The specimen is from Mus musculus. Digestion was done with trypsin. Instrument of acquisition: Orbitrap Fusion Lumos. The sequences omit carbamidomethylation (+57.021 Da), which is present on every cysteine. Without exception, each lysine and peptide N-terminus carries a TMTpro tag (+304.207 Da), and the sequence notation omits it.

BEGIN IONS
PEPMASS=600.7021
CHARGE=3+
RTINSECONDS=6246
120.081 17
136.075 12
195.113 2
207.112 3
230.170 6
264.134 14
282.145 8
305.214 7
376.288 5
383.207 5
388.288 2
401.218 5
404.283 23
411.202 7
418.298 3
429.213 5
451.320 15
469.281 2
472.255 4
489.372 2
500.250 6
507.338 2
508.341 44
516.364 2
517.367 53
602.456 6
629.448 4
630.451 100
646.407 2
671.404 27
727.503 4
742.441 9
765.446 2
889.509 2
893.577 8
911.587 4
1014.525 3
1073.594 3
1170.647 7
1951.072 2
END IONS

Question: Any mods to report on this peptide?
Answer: None.

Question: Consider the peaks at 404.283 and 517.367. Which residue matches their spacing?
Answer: For a gap of 113.084, the match is leucine or isoleucine (L/I), with residue mass 113.084.

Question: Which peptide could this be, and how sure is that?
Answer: VIIPPSFAYGK
Certainty: 99%

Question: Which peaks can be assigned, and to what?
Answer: 630.45 is b3, 517.37 is b2, 508.34 is y2, 671.40 is y3, 404.28 is b1, 120.08 is immonium F, 451.32 is y1, 264.13 is internal PPS-H2O, 136.08 is immonium Y, 742.44 is y4, 282.15 is internal PPS, 893.58 is b6-H2O, 1170.65 is y8, 305.21 is whole tag, 602.46 is a3, 500.25 is internal PPSFA, 376.29 is a1, 429.21 is internal PPSF, 727.50 is b4, 911.59 is b6, 1073.59 is y7, 489.37 is a2, 889.51 is y5, 195.11 is internal PP

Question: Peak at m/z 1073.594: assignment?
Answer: What appears at m/z 1073.594 is y7, namely the last 7 residues (PSFAYGK), charge 1+.

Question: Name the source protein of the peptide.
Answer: Peptidyl-prolyl cis-trans isomerase FKBP7 (Fkbp7, O54998), residues 107 to 117.

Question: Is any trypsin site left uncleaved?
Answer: Zero missed sites.

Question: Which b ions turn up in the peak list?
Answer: b1, b2, b3, b4 and b6.